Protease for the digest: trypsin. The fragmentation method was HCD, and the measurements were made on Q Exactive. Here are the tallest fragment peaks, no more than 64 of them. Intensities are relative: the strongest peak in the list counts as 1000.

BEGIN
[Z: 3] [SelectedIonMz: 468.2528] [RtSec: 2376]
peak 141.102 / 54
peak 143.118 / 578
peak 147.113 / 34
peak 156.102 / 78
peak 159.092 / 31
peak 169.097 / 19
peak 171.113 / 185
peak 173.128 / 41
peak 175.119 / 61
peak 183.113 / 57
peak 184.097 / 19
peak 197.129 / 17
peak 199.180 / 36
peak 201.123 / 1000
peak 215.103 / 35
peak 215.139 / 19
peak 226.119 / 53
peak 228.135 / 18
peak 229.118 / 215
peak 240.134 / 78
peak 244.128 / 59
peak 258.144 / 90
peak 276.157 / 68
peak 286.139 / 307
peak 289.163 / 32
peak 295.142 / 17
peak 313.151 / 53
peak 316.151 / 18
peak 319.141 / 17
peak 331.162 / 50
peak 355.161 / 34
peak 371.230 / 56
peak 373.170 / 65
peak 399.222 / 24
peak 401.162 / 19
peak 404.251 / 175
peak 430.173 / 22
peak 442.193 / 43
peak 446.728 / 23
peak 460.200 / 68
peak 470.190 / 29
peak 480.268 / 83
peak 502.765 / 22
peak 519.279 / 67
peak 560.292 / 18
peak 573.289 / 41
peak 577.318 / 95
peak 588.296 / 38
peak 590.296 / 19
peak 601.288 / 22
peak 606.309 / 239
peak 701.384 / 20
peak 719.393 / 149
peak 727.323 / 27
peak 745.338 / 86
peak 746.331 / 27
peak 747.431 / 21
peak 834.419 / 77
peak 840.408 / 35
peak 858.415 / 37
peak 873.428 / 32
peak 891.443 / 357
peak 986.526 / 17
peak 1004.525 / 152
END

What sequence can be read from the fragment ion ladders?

The neutral mass calculated from the precursor m/z 468.2528 and charge 3+ is 1401.737 Da.

Start at 19.018 (water plus a proton) and follow the y series from the C-terminus:
y1 147.113: +128.095 = K
y2 276.157: +129.044 = E
y3 404.251: +128.094 = K
y4 519.279: +115.028 = D
y5 606.309: +87.030 = S
y6 719.393: +113.084 = L/I
y7 834.419: +115.026 = D
y8 891.443: +57.024 = G
y9 1004.525: +113.082 = L/I
The whole peptide (MH+) lies 398.22 above the last y ion, matching a gap, left open

b ladder from the N-terminus, baseline proton = 1.007:
b2 171.113: +170.106 = a gap (could be A + V, or G + L/I, in either order)
b3 286.139: +115.026 = D
b4 399.222: +113.083 = L/I

These singly charged ions give only part of the sequence: [gap 170.106]DLLGDLSDKEK. L = Leu or Ile.

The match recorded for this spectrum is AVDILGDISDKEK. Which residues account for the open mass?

170.106: AV, 170.106 by calculation
The peptide's calculated mass is 1401.735 Da.

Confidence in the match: secure, 99%
Ions assigned:
- 201.123: internal IS
- 143.118: a2
- 891.443: y8
- 286.139: b3
- 606.309: y5
- 229.118: internal DI
- 171.113: b2
- 404.251: y3
- 1004.525: y9
- 719.393: y6
- 258.144: a3
- 834.419: y7
- 276.157: y2
- 460.200: internal SDKE
- 519.279: y4
- 373.170: internal DKE
- 244.128: internal DK
- 183.113: internal IS-H2O
- 371.230: a4
- 313.151: internal SDK-H2O
- 331.162: internal SDK
- 173.128: internal IS-CO
- 588.296: y5-H2O
- 215.103: internal VD
- 355.161: internal DKE-H2O
- 147.113: y1
- 873.428: y8-H2O
- 399.222: b4
- 502.765: y9++
- 701.384: y6-H2O
- 316.151: internal DIS
- 295.142: y5-NH3++